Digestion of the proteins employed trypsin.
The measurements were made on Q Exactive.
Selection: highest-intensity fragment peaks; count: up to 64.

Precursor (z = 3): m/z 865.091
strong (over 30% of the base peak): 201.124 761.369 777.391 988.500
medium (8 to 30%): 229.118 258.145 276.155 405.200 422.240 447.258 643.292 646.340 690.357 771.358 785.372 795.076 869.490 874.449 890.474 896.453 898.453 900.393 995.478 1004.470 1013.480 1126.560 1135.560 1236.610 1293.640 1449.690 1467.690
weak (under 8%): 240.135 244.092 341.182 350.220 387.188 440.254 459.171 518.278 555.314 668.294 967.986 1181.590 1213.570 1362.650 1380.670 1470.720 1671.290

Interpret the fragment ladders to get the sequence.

Precursor neutral mass is 2592.251 Da (m/z 865.091, charge state 3+).

For the y series, read from the C-terminus and start from water plus a proton (19.018):
y2 276.155: +257.137 = tentatively E + K, or R + T, order unknown
y3 405.200: +129.045 = E
y4 518.278: +113.078 = L/I
y5 646.340: +128.062 = Q
y6 761.369: +115.029 = D
y7 874.449: +113.080 = L/I
y8 988.500: +114.051 = N
y9 1135.560: +147.060 = F
y10 1236.610: +101.050 = T
y11 1293.640: +57.030 = G
y12 1380.670: +87.030 = S
y13 1467.690: +87.020 = S
Last y -> MH+ (whole peptide): 1125.57 = residues left unassigned

Beginning at a proton (1.007), read the b ions from the N-terminus:
b2 229.118: +228.111 = tentatively D + L/I, or E + V, or M + P, order unknown
b4 459.171: +230.053 = perhaps D + D
b6 643.292: +184.121 = tentatively A + L/I, order unknown
b7 771.358: +128.066 = Q
b8 900.393: +129.035 = E
b9 1013.480: +113.087 = L/I
b10 1126.560: +113.080 = L/I

Putting the steps together: <228.111><230.053><184.121>QELLSSGTFNLDQLE<257.137>. This is not a full sequence. L stands for leucine or isoleucine, which have the same mass.

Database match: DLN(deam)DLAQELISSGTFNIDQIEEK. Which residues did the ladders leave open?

- DL: calculated 228.111, observed 228.111
- N(deam)D: calculated 230.054, observed 230.053
- LA: calculated 184.121, observed 184.121
- EK: calculated 257.138, observed 257.137
Total: 2592.244 Da calculated, 2592.251 Da from the precursor.

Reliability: very likely
Interpreted peaks: {"a2": 201.124, "y6": 761.369, "y8": 988.500, "b8": 900.393, "b9": 1013.480, "y9": 1135.560, "b2": 229.118, "y7": 874.449, "b10": 1126.560, "y13": 1467.690, "y3": 405.200, "b9-H2O": 995.478, "y11": 1293.640, "y5": 646.340, "y13-H2O": 1449.690, "y2": 276.155, "y2-H2O": 258.145, "b6": 643.292, "b7": 771.358, "y10": 1236.610, "y3-H2O": 387.188, "y4": 518.278, "y12-H2O": 1362.650, "y12": 1380.670, "int(DQ)": 244.092, "b4": 459.171}